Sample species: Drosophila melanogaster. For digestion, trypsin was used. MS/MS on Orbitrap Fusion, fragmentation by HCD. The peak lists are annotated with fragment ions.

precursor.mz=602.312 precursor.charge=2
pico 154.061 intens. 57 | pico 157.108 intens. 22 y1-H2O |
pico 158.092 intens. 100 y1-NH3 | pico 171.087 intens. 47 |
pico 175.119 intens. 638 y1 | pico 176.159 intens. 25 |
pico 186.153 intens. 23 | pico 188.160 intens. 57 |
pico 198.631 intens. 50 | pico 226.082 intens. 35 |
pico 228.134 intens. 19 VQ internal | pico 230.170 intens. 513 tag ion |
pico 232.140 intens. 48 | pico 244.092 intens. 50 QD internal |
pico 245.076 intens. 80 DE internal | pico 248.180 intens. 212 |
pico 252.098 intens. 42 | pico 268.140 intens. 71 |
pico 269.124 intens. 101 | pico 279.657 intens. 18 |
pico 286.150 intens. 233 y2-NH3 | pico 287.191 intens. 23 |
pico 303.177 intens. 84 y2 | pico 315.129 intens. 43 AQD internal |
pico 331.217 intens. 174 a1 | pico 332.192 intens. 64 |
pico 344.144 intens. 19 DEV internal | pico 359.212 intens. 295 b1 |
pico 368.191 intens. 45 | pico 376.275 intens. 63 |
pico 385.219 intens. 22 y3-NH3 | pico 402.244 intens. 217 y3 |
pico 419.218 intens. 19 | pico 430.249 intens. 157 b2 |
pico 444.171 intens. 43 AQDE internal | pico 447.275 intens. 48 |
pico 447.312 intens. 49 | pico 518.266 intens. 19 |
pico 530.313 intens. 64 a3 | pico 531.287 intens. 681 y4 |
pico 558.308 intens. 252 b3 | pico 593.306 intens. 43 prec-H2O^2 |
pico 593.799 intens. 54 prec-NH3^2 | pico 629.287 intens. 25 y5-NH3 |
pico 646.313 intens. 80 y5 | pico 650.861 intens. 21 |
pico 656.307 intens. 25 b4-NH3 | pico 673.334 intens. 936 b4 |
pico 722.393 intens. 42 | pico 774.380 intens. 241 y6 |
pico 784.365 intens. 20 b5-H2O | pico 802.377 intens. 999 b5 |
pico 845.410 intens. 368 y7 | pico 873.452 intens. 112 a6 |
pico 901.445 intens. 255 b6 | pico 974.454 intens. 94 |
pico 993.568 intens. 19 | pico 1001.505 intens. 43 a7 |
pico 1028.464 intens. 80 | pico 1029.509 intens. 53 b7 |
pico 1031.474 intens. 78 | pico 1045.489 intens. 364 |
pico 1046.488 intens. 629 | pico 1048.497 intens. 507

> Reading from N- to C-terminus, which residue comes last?
Residue: arginine (R).

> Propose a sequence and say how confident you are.
(+229.16)-EAQDEVQR - 0.99

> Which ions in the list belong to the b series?
b1, b2, b3, b4, b5, b6 and b7.

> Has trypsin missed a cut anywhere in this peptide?
There are none.

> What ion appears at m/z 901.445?
m/z 901.445 is identified as b6, representing the first 6 residues (EAQDEV), charge 1+.